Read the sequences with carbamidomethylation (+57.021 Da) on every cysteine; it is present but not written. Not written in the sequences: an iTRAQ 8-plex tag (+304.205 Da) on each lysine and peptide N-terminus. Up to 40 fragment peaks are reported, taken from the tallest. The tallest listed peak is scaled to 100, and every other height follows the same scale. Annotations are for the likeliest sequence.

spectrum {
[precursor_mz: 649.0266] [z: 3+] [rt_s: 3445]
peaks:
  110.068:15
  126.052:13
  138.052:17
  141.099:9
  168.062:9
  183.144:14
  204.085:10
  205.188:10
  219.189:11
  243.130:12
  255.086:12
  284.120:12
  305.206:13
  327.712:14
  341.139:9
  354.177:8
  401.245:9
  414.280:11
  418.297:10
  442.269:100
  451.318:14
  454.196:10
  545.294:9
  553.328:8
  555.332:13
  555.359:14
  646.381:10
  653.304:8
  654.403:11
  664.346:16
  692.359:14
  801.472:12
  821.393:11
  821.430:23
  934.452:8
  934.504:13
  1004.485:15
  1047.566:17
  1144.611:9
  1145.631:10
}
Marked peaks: y4 545.294, y5 692.359, y6 821.430, y7 934.504, y8 1047.566, y9 1144.611, y10++ 646.381, b1 442.269, b2 555.359, b3 654.403, b3++ 327.712, b4 801.472, b4++ 401.245, a1 414.280, int LE 243.130, imm. H 110.068, tag ion 305.206, y9 isotope 1145.631
Proposed sequence: HLVFPLLEFLQER
Estimated probability: 99%
Elemental formula: C86[13C]7H145N22[15N]O22
Cleavages seen: 9 of 12
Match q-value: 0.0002
Protein: Eukaryotic translation initiation factor 3 subunit E (Ahy_A03g015513, A0A445E0S1)
Measured neutral mass: 1944.058 Da

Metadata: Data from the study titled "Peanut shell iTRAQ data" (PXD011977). The sample analysed here came from Arachis hypogaea. The sample: run type: fraction series; material: shell; extract: high-pH reversed-phase peptide fraction; itraq channels: mixed treatment conditions. The proteins had been digested by trypsin. Analysis was carried out on TripleTOF 5600.